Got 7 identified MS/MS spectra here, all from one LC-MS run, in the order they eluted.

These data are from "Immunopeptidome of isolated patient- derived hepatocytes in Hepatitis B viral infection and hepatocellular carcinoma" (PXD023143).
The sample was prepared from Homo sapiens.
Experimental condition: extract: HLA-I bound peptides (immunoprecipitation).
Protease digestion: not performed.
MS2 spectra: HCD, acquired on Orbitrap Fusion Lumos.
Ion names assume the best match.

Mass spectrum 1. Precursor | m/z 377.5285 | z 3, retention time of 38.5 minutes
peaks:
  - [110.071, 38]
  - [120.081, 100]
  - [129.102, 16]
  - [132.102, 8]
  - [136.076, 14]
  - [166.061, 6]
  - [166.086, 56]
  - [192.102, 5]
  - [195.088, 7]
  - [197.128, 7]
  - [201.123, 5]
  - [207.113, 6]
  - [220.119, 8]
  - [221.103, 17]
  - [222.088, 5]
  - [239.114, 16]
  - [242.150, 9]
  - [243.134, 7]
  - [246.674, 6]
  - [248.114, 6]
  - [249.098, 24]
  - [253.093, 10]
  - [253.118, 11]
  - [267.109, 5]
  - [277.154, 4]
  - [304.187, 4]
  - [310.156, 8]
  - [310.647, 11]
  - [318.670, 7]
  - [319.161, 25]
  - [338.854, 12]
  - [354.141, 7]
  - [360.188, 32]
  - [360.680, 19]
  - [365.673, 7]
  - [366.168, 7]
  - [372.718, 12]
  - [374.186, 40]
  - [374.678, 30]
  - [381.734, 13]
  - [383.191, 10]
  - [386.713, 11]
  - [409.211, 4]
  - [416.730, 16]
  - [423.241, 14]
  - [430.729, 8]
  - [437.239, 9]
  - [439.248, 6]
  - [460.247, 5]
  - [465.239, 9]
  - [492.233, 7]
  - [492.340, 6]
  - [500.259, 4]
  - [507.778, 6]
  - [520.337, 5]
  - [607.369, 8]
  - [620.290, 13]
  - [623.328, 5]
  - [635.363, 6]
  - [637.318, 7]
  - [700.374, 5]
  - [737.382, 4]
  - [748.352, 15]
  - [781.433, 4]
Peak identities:
y1	166.086
y2	253.118
b5	637.318
b5^2	319.161
b6^2	383.191
b2-H2O	248.114
b2-NH3	249.098
b4-NH3	492.233
b5-NH3	620.290
b5-H2O^2	310.156
b5-NH3^2	310.647
b6-NH3	748.352
b6-H2O^2	374.186
b6-NH3^2	374.678
b7-H2O^2	430.729
internal-LS	201.123
internal-QL	242.150
internal-SRQQ	500.259
immonium H	110.071
immonium F	120.081
ID: QHSRQQLSF
Reliability: near certain
Formula: C48H75N17O15
Precursor error: +0.7 ppm
Explained intensity: 52%
Source protein: Nonsense-mediated mRNA decay factor SMG8 (SMG8, Q8ND04)
Species: Homo sapiens
Observed mass: 1129.564 Da

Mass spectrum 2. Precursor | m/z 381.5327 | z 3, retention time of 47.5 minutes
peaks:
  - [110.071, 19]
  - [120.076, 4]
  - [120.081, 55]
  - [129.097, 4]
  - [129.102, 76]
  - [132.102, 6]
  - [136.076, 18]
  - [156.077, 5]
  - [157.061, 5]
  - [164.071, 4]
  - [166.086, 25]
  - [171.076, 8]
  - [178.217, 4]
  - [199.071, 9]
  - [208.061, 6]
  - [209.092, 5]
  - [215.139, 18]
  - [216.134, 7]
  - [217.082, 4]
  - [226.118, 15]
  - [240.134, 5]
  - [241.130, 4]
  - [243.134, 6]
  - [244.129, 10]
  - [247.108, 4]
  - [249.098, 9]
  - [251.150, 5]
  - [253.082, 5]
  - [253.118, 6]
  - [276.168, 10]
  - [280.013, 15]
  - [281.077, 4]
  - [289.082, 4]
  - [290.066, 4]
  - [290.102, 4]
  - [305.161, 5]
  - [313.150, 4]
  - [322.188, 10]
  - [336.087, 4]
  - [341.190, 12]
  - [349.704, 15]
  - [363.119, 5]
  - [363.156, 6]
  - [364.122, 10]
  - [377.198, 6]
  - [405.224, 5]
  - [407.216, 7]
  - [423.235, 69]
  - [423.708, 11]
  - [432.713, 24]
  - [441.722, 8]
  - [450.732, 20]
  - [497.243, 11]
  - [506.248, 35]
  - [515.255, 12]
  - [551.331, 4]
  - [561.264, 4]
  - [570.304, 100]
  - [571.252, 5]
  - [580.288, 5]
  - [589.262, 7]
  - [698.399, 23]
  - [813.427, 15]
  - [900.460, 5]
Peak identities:
y1	166.086
y2	322.188
y3	423.235
y4	570.304
y5	698.399
y5^2	349.704
y6	813.427
y6^2	407.216
y7	900.460
y7^2	450.732
y8^2	515.255
b2	243.134
y2-NH3	305.161
y3-H2O	405.224
y5-NH3^2	341.190
y7-H2O^2	441.722
y8-H2O^2	506.248
a2	215.139
internal-ES-H2O	199.071
internal-DK-CO	216.134
internal-ES	217.082
internal-DK	244.129
immonium F	120.081
ID: IESDKFTRF
Reliability: near certain
Formula: C52H79N13O16
Precursor error: -0.4 ppm
Explained intensity: 57%
Source protein: Beta-adrenergic receptor kinase 1 (GRK2, P25098)
Species: Homo sapiens
Observed mass: 1141.576 Da

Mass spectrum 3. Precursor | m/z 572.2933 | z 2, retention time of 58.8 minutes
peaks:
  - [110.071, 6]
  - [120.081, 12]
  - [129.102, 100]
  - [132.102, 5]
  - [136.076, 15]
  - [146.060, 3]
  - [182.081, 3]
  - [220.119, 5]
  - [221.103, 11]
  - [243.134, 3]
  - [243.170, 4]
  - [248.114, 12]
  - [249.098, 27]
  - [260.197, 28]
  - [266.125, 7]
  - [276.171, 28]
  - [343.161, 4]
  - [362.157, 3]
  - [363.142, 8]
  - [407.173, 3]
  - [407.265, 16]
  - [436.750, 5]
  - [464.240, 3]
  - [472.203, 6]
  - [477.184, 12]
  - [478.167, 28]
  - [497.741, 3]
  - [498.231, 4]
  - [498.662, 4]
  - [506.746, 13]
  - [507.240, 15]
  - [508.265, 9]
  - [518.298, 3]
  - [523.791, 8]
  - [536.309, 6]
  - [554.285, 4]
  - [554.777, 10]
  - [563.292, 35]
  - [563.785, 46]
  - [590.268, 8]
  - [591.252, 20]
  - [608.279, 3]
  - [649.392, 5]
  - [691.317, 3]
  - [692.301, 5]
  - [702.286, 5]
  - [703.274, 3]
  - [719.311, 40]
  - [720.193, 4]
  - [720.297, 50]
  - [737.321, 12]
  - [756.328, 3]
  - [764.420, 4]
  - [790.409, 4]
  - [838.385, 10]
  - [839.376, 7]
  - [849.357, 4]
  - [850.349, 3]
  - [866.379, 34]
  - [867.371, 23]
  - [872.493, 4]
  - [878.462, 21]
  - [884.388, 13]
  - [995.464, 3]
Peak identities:
y1	132.102
y2	260.197
y3	407.265
y4	536.309
y5	649.392
y6	764.420
y7	878.462
y8^2	508.265
b2	266.125
b5	608.279
b6	737.321
b7	884.388
b8^2	506.746
y2-NH3	243.170
y4-H2O	518.298
b2-H2O	248.114
b2-NH3	249.098
b3-H2O	362.157
b3-NH3	363.142
b4-H2O	477.184
b4-NH3	478.167
b5-H2O	590.268
b5-NH3	591.252
b6-H2O	719.311
b6-NH3	720.297
b7-H2O	866.379
b7-NH3	867.371
b8-NH3	995.464
b8-H2O^2	497.741
b8-NH3^2	498.231
prec-H2O^2	563.292
prec-NH3^2	563.785
internal-LE	243.134
internal-FK	276.171
internal-NDL	343.161
internal-NDLE	472.203
immonium H	110.071
immonium F	120.081
ID: QHNDLEFKL
Reliability: near certain
Formula: C51H78N14O16
Precursor error: +0.0 ppm
Explained intensity: 70%
Source protein: Golgin subfamily A member 4 (GOLGA4, Q13439)
Species: Homo sapiens
Observed mass: 1142.572 Da

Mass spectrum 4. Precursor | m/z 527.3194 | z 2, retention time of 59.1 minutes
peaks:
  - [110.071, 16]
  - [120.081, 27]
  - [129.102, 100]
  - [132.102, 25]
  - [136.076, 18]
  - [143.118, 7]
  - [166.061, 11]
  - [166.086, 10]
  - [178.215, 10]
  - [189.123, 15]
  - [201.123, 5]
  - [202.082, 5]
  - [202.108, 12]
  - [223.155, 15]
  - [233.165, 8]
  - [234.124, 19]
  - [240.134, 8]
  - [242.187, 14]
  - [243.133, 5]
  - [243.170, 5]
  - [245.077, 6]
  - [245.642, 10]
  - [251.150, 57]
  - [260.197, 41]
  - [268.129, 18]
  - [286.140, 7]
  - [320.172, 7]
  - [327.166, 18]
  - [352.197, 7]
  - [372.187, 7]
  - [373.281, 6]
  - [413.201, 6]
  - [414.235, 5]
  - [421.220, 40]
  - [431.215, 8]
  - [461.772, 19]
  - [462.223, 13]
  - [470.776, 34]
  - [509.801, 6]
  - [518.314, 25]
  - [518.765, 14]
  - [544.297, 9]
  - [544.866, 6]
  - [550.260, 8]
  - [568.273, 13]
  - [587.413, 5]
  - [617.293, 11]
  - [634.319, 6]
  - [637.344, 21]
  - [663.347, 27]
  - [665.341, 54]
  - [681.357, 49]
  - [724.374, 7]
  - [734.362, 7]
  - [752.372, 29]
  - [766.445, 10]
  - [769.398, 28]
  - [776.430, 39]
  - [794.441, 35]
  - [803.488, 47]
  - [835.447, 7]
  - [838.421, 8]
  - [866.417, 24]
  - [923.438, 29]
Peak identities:
y1	132.102
y2	260.197
y3	373.281
y5	587.413
y7	803.488
y8^2	470.776
b2	251.150
b3	352.197
b5	568.273
b6	681.357
b7	794.441
b8^2	461.772
y2-H2O	242.187
y2-NH3	243.170
b5-H2O	550.260
b6-H2O	663.347
b7-H2O	776.430
a2	223.155
a7	766.445
prec-H2O^2	518.314
internal-TDTL	431.215
immonium H	110.071
ID: LHTDTLLKI
Reliability: near certain
Formula: C48H84N12O14
Precursor error: +1.2 ppm
Explained intensity: 43%
Source protein: E3 ISG15--protein ligase HERC5 (HERC5, Q9UII4)
Species: Homo sapiens
Observed mass: 1052.624 Da

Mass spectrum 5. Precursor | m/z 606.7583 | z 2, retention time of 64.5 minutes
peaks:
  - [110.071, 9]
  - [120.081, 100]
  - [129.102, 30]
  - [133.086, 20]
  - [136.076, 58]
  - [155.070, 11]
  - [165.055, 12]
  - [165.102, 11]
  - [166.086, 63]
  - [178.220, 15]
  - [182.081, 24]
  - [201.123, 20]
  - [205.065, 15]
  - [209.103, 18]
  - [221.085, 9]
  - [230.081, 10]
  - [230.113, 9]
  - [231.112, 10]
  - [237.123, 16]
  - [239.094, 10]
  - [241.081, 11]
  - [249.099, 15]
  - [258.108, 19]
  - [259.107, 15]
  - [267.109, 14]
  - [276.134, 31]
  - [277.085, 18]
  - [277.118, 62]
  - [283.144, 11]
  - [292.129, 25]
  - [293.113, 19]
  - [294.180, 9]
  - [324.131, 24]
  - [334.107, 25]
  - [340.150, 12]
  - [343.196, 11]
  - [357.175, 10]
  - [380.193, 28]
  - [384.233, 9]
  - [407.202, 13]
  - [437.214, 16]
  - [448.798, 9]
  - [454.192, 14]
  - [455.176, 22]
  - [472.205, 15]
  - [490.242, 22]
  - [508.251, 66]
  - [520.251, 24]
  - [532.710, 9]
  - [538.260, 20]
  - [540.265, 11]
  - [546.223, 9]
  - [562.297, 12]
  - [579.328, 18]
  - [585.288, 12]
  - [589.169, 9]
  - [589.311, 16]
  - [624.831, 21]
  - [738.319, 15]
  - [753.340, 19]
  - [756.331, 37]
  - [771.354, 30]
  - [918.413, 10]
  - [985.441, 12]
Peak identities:
y1	166.086
b2	258.108
b3	357.175
b4	472.205
b5	585.288
b7	771.354
y2-H2O	277.118
b2-NH3	241.081
b3-NH3	340.150
b4-H2O	454.192
b4-NH3	455.176
b7-H2O	753.340
a2	230.113
internal-EGM[+15.9949]	334.107
immonium F	120.081
ID: QEVDIEGM[+15.9949]EF
Reliability: near certain
Formula: C51H77N11O21S
Precursor error: +0.4 ppm
Explained intensity: 33%
Source protein: Max dimerization protein 4 (MXD4, Q14582)
Species: Homo sapiens
Observed mass: 1211.502 Da

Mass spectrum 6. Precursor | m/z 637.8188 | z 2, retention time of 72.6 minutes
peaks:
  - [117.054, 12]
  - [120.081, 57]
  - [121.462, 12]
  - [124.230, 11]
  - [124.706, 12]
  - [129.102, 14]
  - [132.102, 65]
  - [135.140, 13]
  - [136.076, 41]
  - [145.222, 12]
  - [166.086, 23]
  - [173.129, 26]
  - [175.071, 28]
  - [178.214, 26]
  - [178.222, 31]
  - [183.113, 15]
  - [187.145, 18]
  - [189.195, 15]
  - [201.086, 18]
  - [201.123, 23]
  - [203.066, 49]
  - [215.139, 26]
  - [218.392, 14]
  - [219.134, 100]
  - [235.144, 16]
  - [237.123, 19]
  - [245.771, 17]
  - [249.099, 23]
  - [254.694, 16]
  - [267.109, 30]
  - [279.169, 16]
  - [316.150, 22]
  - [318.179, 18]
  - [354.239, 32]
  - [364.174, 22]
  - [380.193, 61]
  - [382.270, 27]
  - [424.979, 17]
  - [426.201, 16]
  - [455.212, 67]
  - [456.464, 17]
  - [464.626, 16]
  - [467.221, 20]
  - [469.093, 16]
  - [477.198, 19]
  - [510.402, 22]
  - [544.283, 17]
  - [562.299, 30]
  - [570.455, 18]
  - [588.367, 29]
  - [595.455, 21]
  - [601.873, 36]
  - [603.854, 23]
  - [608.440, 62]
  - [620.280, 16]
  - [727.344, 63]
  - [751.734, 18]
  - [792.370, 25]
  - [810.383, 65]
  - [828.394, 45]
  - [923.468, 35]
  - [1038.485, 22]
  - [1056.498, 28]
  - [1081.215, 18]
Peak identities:
y1	132.102
y2	219.134
b2	267.109
b3	380.193
b4	467.221
b6	727.344
b6^2	364.174
b7	828.394
b9	1056.498
y2-H2O	201.123
y3-H2O	316.150
b2-H2O	249.099
b5-H2O	562.299
b7-H2O	810.383
b8-H2O	923.468
b9-H2O	1038.485
internal-M[+15.9949]TLD	477.198
ID: EHISLM[+15.9949]TLDSL
Reliability: near certain
Formula: C54H91N13O20S
Precursor error: +0.5 ppm
Explained intensity: 38%
Observed mass: 1273.623 Da

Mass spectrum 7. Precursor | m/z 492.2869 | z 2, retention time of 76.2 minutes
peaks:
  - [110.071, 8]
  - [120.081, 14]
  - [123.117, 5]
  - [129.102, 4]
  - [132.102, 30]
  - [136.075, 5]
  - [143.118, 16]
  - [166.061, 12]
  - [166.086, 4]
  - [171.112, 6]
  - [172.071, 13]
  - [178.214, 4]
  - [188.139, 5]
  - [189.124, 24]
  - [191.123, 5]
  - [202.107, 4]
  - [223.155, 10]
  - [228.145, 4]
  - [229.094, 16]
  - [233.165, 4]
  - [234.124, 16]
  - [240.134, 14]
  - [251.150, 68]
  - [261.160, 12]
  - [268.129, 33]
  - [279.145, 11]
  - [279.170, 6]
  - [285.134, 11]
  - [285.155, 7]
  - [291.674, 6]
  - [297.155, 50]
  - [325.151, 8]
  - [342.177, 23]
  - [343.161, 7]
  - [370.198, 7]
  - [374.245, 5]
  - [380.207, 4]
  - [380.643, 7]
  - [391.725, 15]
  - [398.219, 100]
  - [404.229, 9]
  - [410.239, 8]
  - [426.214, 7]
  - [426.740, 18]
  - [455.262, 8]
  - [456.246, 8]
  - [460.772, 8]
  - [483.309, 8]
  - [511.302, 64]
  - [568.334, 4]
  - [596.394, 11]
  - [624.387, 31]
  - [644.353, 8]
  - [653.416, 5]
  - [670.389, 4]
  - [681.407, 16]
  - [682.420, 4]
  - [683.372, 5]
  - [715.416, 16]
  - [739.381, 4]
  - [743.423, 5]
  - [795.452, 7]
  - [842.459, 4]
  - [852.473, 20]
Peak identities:
y1	132.102
y2	189.124
b2	251.150
b3	398.219
b4	511.302
b5	624.387
b6	681.407
b7	795.452
b8	852.473
b8^2	426.740
y2-H2O	171.112
y3-H2O	285.155
y4-H2O	342.177
y4-NH3	343.161
y5-NH3	456.246
b3-H2O	380.207
a2	223.155
a4	483.309
a5	596.394
a6	653.416
internal-GN	172.071
internal-GNG	229.094
internal-FI-CO	233.165
internal-FI	261.160
internal-HF	285.134
internal-FII	374.245
immonium H	110.071
immonium F	120.081
ID: LHFIIGNGI
Reliability: near certain
Formula: C47H74N12O11
Precursor error: -0.8 ppm
Explained intensity: 62%
Source protein: Unconventional myosin-VIIa (MYO7A, Q13402)
Species: Homo sapiens
Observed mass: 982.559 Da